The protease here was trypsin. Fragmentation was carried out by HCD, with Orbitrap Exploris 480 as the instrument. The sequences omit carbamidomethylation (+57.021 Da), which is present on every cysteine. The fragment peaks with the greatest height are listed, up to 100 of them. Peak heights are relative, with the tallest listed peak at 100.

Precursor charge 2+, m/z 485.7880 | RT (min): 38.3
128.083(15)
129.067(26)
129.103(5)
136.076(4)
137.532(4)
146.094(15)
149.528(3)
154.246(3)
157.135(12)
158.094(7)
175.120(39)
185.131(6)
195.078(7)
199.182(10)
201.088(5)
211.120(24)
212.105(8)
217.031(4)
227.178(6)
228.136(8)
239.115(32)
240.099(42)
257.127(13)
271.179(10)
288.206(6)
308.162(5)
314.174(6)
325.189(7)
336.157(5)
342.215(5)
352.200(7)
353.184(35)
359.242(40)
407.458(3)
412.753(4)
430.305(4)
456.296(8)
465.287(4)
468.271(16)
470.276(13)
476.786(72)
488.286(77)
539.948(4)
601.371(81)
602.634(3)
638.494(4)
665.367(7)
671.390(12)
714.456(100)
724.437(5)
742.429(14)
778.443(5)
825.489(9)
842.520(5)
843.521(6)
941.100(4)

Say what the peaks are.
| m/z | ion |
|---|---|
| 157.135 | int(AI-CO) |
| 158.094 | y1-NH3 |
| 175.120 | y1 |
| 185.131 | int(AI) |
| 199.182 | int(LL-CO) |
| 201.088 | int(EA) |
| 227.178 | int(LL) |
| 239.115 | b2-H2O |
| 240.099 | b2-NH3 |
| 257.127 | b2 |
| 271.179 | y2-NH3 |
| 288.206 | y2 |
| 314.174 | int(LEA) |
| 342.215 | a3 |
| 352.200 | b3-H2O |
| 353.184 | b3-NH3 |
| 359.242 | y3 |
| 412.753 | y7-H2O++ |
| 465.287 | b4-H2O |
| 470.276 | y4-H2O |
| 476.786 | parent-H2O++ |
| 488.286 | y4 |
| 601.371 | y5 |
| 665.367 | b6-H2O |
| 714.456 | y6 |
| 825.489 | y7-NH3 |
| 842.520 | y7 |
| 843.521 | y7 isotope |

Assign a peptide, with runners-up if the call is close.
QQLLEAIR
Confidence: 0.99
Alternatives: nothing close

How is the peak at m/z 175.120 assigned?
The m/z 175.120 peak is y1, meaning the last residue (R), charge 1+.

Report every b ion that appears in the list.
b2.